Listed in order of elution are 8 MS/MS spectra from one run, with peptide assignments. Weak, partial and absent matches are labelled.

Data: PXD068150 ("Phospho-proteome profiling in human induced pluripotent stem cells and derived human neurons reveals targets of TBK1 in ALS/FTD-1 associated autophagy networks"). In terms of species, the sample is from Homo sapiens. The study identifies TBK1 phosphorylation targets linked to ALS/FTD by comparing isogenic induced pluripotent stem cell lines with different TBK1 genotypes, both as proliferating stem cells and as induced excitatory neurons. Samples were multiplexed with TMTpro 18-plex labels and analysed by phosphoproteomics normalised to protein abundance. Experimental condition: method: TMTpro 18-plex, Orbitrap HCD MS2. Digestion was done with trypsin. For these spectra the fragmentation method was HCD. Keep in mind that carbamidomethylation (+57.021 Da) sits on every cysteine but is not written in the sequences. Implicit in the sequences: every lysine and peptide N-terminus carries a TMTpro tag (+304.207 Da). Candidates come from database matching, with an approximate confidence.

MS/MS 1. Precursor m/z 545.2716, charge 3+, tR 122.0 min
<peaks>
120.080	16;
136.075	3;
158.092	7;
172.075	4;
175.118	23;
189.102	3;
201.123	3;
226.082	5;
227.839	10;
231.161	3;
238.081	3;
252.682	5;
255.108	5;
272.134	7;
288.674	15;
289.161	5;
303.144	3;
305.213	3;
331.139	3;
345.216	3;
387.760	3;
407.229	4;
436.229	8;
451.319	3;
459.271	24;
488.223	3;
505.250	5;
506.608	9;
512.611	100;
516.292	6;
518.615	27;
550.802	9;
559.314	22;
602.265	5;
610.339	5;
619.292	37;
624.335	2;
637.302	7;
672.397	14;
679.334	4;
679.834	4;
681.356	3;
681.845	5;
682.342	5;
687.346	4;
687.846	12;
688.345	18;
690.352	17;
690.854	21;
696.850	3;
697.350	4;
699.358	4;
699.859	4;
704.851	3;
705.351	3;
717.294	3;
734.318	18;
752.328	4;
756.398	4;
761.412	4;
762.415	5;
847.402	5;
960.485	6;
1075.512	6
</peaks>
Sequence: RDLIDNS[Phospho]FNR
Reliability: high
Not ruled out: none found
Formula: C60[13C]7H110N19[15N]2O24P | Calculated monoisotopic mass: 1632.7946 Da | Error: -1.0 ppm | Matched intensity: 59% | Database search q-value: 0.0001 | Protein match: pre-rRNA 2'-O-ribose RNA methyltransferase FTSJ3 (FTSJ3, Q8IY81) | Organism: Homo sapiens | Observed mass: 1632.793 Da
Fragment annotation: 120.080 = F immonium, 158.092 = y_1-17, 175.118 = y_1, 231.161 = b_1(2+), 272.134 = y_2-17, 288.674 = b_2(2+), 289.161 = y_2, 305.213 = intact tag, 345.216 = b_3(2+), 436.229 = y_3, 459.271 = b_5(2+), 505.250 = y_4-98, 512.611 = precursor-98(3+), 516.292 = b_6(2+), 550.802 = b_7-98(2+), 559.314 = b_2-17, 619.292 = y_5-98, 624.335 = b_8-98(2+), 672.397 = b_3-17, 681.356 = b_9-98(2+), 734.318 = y_6-98, 847.402 = y_7-98, 960.485 = y_8-98, 1075.512 = y_9-98

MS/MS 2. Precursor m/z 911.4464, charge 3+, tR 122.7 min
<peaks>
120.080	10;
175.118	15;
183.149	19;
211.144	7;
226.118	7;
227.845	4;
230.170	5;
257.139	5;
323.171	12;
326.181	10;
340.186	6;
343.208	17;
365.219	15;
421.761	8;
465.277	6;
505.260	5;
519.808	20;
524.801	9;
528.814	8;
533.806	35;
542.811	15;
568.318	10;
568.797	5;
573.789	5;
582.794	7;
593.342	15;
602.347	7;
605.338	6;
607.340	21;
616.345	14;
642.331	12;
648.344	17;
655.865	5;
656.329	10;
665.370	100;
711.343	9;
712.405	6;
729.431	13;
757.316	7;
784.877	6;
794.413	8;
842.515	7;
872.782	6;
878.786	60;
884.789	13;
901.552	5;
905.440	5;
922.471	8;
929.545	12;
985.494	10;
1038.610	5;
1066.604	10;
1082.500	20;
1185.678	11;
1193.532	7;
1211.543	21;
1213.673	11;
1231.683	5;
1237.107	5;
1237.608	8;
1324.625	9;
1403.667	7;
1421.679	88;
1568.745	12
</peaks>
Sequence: RANT[Phospho]LSHFPIECQEPPQPAR
Reliability: high
Not ruled out: none found
Formula: C109[13C]7H184N33[15N]2O37PS | Calculated monoisotopic mass: 2731.3226 Da | Error: -1.9 ppm | Matched intensity: 79% | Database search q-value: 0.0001 | Protein match: TBC1 domain family member 1 (TBC1D1, Q86TI0) | Organism: Homo sapiens | Observed mass: 2731.317 Da
Fragment annotation: 120.080 = F immonium, 175.118 = y_1, 183.149 = internal-PI-28, 211.144 = internal-PI, 226.118 = internal-PQ, 323.171 = internal-PPQ, 326.181 = y_3-17, 340.186 = internal-PIE, 343.208 = y_3, 365.219 = b_4-98(2+), 421.761 = b_5-98(2+), 465.277 = b_6-98(2+), 505.260 = b_6-18(2+), 533.806 = b_7-98(2+), 568.318 = y_5, 573.789 = b_7-18(2+), 582.794 = b_7(2+), 607.340 = b_8-98(2+), 648.344 = y_6-17, 655.865 = b_9-98(2+), 656.329 = b_8(2+), 665.370 = y_6, 711.343 = y_12(2+), 712.405 = b_10-98(2+), 729.431 = b_4-98, 757.316 = internal-PIECQE, 784.877 = y_13(2+), 794.413 = y_7, 842.515 = b_5-98, 878.786 = precursor-98(3+), 905.440 = precursor-18(3+), 922.471 = y_8, 929.545 = b_6-98, 985.494 = b_14-98(2+), 1066.604 = b_7-98, 1082.500 = y_9, 1193.532 = y_10-18, 1211.543 = y_10, 1213.673 = b_8-98, 1324.625 = y_11, 1403.667 = y_12-18, 1421.679 = y_12, 1568.745 = y_13

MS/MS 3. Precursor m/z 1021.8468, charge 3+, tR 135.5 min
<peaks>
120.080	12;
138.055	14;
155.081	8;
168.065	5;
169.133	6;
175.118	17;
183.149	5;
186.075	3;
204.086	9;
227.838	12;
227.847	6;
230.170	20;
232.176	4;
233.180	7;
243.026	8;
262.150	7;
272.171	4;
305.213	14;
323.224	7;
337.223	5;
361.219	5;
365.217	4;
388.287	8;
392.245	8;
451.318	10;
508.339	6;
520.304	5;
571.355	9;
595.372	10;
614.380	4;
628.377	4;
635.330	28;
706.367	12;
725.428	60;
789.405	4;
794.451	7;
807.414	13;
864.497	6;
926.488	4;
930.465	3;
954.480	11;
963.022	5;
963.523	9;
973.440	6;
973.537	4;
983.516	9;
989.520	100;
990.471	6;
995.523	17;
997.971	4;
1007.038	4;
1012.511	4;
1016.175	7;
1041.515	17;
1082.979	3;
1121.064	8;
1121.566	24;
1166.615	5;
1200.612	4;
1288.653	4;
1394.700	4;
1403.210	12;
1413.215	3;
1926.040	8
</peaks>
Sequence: SQDATFSPGSEQAEKS[Phospho]PGPIVSR
Reliability: high
Not ruled out: none found
Formula: C116[13C]14H210N31[15N]4O47P | Calculated monoisotopic mass: 3062.5207 Da | Error: -0.7 ppm | Matched intensity: 41% | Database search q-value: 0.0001 | Protein match: Zinc finger C3HC-type protein 1 (ZC3HC1, Q86WB0) | Organism: Homo sapiens | Observed mass: 3062.519 Da
Fragment annotation: 120.080 = F immonium, 175.118 = y_1, 262.150 = y_2, 305.213 = intact tag, 361.219 = y_3, 365.217 = internal-PGPI, 392.245 = b_1, 520.304 = b_2, 571.355 = y_5, 628.377 = y_6, 635.330 = b_3, 706.367 = b_4, 725.428 = y_7, 789.405 = b_5-18, 794.451 = y_8-98, 807.414 = b_5, 926.488 = a_6, 954.480 = b_6, 963.022 = y_16-98(2+), 963.523 = y_16-98(2+) M+1, 1016.175 = precursor-17(3+), 1041.515 = b_7, 1121.064 = b_16-98(2+)

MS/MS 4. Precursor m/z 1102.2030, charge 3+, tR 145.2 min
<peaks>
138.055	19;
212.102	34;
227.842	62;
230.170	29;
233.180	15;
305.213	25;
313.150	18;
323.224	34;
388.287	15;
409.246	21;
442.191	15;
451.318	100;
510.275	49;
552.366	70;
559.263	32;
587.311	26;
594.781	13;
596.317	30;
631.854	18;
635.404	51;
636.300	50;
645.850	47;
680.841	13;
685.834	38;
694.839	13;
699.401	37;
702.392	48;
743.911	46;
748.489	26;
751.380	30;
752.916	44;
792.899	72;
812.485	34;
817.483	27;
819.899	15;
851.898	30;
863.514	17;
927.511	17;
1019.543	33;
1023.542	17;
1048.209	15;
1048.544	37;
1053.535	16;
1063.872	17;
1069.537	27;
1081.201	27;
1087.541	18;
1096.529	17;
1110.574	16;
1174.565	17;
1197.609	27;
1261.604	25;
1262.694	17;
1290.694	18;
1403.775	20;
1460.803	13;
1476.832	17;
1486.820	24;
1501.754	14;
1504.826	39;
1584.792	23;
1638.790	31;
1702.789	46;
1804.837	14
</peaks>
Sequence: SSRLS[Phospho]SDATVLTPNTESSCDLM[Oxidation]TK
Reliability: low
Not ruled out: SS[Phospho]RLSSDATVLTPNTESSCDLM[Oxidation]TK - very low; S[Phospho]SRLSSDATVLTPNTESSCDLM[Oxidation]TK - very low
The doubt is over which residue is modified.
Protein match: AP-1 complex-associated regulatory protein (AP1AR, Q63HQ0) | Organism: Homo sapiens | Observed mass: 3303.587 Da
Fragment annotation (best match): 212.102 = internal-PN, 305.213 = intact tag, 313.150 = internal-TPN, 409.246 = b_5-98(2+), 442.191 = internal-PNTE, 451.318 = y_1, 510.275 = b_7-98(2+), 552.366 = y_2, 559.263 = b_7(2+), 594.781 = b_8(2+), 596.317 = b_9-98(2+), 635.404 = y_3-64, 636.300 = b_9-18(2+), 645.850 = b_10-98(2+), 685.834 = b_10-18(2+), 694.839 = b_10(2+), 699.401 = y_3, 702.392 = b_11-98(2+), 748.489 = y_4-64, 751.380 = b_11(2+), 752.916 = b_12-98(2+), 792.899 = b_12-18(2+), 812.485 = y_4, 817.483 = b_5-98, 819.899 = y_12-64(2+), 851.898 = y_12(2+), 863.514 = y_5-64, 927.511 = y_5, 1019.543 = b_7-98, 1023.542 = y_6-64, 1069.537 = precursor-98(3+), 1087.541 = y_6, 1096.529 = precursor-17(3+), 1110.574 = y_7-64, 1174.565 = y_7, 1197.609 = y_8-64, 1261.604 = y_8, 1290.694 = b_10-98, 1403.775 = b_11-98, 1501.754 = b_11, 1504.826 = b_12-98, 1584.792 = b_12-18, 1638.790 = y_12-64, 1702.789 = y_12

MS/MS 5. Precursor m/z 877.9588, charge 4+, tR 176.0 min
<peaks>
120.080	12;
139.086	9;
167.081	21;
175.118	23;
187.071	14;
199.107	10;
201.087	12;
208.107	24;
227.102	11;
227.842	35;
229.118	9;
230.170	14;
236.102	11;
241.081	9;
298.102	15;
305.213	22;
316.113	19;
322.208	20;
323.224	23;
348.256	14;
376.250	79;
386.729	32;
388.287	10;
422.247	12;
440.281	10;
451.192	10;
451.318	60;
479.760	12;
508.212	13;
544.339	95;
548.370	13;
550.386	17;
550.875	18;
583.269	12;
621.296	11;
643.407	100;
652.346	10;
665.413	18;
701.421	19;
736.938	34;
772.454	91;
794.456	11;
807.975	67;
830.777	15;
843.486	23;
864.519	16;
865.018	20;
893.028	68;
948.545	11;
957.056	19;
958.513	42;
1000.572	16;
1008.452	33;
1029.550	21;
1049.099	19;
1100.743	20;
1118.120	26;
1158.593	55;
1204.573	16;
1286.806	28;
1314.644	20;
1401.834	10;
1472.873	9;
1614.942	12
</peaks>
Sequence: APAVEADAESS[Phospho]PSQGLAAADGEGPLLLKR
Reliability: fairly high
Not ruled out: APAVEADAES[Phospho]SPSQGLAAADGEGPLLLKR - very low
The doubt is over which residue is modified.
Formula: C136[13C]14H249N36[15N]4O53P | Calculated monoisotopic mass: 3507.8107 Da | Error: -1.3 ppm | Matched intensity: 67% | Protein match: DDB1- and CUL4-associated factor 12-like protein 1 (DCAF12L1, Q5VU92) | Organism: Homo sapiens | Observed mass: 3507.806 Da
Fragment annotation (best match): 175.118 = y_1, 187.071 = internal-AD, 201.087 = internal-EA, 229.118 = internal-VE, 298.102 = internal-EAD-18, 305.213 = intact tag, 316.113 = internal-EAD, 348.256 = a_1, 376.250 = b_1, 544.339 = b_3, 550.875 = y_7(2+), 583.269 = internal-PAVEAD, 643.407 = b_4, 701.421 = y_10(2+), 736.938 = y_11(2+), 772.454 = b_5, 807.975 = y_13(2+), 843.486 = b_6, 864.519 = y_14(2+), 865.018 = y_14(2+) M+1, 893.028 = y_15(2+), 948.545 = y_16-17(2+), 957.056 = y_16(2+), 958.513 = b_7, 1000.572 = y_17(2+), 1029.550 = b_8, 1049.099 = y_18(2+), 1100.743 = y_7, 1158.593 = b_9, 1286.806 = y_9, 1314.644 = b_11-98, 1401.834 = y_10, 1472.873 = y_11, 1614.942 = y_13

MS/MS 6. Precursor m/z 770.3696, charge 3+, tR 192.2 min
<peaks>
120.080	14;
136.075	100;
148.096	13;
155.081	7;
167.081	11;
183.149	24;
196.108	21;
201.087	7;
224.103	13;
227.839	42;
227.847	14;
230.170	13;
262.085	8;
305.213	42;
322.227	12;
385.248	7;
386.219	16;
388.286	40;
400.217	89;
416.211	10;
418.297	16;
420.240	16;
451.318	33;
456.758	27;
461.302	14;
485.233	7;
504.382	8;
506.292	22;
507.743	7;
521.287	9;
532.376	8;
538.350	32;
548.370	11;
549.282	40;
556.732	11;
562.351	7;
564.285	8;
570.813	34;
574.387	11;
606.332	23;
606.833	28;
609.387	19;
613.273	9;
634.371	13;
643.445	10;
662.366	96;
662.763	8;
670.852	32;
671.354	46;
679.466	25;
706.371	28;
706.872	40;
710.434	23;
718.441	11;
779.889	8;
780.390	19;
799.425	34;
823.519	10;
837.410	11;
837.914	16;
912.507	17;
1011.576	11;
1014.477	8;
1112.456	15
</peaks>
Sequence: INS[Phospho]DDS[Phospho]NLYLTASK
Reliability: high
Not ruled out: none found
Formula: C81[13C]14H157N19[15N]4O38P2 | Calculated monoisotopic mass: 2308.0886 Da | Error: -0.7 ppm | Matched intensity: 21% | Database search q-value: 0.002 | Protein match: Ras-related protein Rab-34 (RAB34, Q9BZG1) | Organism: Homo sapiens | Observed mass: 2308.087 Da
Fragment annotation: 136.075 = Y immonium, 305.213 = intact tag, 418.297 = b_1, 451.318 = y_1, 538.350 = y_2, 609.387 = y_3, 710.434 = y_4, 823.519 = y_5, 1112.456 = b_7-98

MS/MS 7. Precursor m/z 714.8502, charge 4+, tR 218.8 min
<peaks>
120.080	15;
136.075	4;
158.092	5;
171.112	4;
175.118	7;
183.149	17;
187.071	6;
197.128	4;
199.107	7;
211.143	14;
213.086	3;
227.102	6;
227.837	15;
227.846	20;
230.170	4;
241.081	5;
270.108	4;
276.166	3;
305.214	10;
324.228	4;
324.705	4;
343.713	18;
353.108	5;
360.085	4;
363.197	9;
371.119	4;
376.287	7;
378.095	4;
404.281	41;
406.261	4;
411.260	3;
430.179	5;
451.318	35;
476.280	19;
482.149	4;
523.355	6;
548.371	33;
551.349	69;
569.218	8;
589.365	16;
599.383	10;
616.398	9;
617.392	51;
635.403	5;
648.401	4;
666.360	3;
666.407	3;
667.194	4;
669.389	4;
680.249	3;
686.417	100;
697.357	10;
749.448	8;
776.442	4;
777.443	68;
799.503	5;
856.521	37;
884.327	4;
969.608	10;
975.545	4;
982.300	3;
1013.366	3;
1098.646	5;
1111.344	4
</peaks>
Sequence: VFPEPTES[Phospho]GDEGEELGLPLLSTR
Reliability: fairly high
Not ruled out: none found
Formula: C116[13C]7H196N27[15N]2O46P | Calculated monoisotopic mass: 2855.3802 Da | Error: -3.0 ppm | Matched intensity: 66% | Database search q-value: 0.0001 | Protein match: Telomerase Cajal body protein 1 (WRAP53, Q9BUR4) | Organism: Homo sapiens | Observed mass: 2855.372 Da
Fragment annotation: 120.080 = F immonium, 158.092 = y_1-17, 171.112 = internal-LG, 175.118 = y_1, 183.149 = internal-LP-28, 187.071 = internal-EG, 199.107 = internal-PT, 211.143 = internal-LP, 227.102 = internal-PE, 276.166 = y_2, 305.214 = intact tag, 324.228 = internal-LPL, 343.713 = y_6(2+), 363.197 = y_3, 376.287 = a_1, 404.281 = b_1, 411.260 = internal-PLLS, 476.280 = y_4, 523.355 = a_2, 551.349 = b_2, 589.365 = y_5, 648.401 = b_3, 667.194 = internal-PTES[Phospho]GD, 669.389 = y_6-17, 686.417 = y_6, 749.448 = a_4, 777.443 = b_4, 799.503 = y_7, 856.521 = y_8, 969.608 = y_9, 975.545 = b_6, 1098.646 = y_10

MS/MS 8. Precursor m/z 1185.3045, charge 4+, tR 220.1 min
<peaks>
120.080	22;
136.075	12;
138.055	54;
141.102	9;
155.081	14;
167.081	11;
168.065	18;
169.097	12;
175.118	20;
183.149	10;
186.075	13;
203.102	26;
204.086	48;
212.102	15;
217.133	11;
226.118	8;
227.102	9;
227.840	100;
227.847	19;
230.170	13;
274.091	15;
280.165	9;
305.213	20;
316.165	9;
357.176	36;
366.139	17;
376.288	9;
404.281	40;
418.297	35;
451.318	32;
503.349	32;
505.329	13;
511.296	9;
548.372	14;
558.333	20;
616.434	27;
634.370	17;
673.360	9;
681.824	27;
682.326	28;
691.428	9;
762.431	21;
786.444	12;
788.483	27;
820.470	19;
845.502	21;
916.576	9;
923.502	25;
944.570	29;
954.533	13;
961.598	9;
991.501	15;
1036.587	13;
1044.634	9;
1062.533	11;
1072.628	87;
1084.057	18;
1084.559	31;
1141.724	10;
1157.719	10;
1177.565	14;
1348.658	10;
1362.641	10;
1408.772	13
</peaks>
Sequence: ISEQNDADNASVLS[Phospho]VSS[Phospho]NFEPFATDDLGNTVIHLDQALAR
Reliability: very low
Not ruled out: ISEQNDADNASVLS[Phospho]VS[Phospho]SNFEPFATDDLGNTVIHLDQALAR - very low; ISEQNDADNASVLSVS[Phospho]S[Phospho]NFEPFATDDLGNTVIHLDQALAR - very low; ISEQNDADNAS[Phospho]VLSVS[Phospho]SNFEPFATDDLGNTVIHLDQALAR - very low
The doubt is over which residue is modified.
Observed mass: 4737.189 Da
Fragment annotation (best match): 120.080 = F immonium, 175.118 = y_1, 305.213 = intact tag, 316.165 = internal-PFA, 357.176 = internal-LDQ, 418.297 = b_1, 505.329 = b_2, 558.333 = y_5, 634.370 = b_3, 673.360 = y_6, 762.431 = b_4, 786.444 = y_7, 923.502 = y_8, 991.501 = b_6, 1036.587 = y_9, 1062.533 = b_7, 1084.057 = y_20(2+), 1084.559 = y_20(2+) M+1, 1177.565 = b_8, 1362.641 = b_10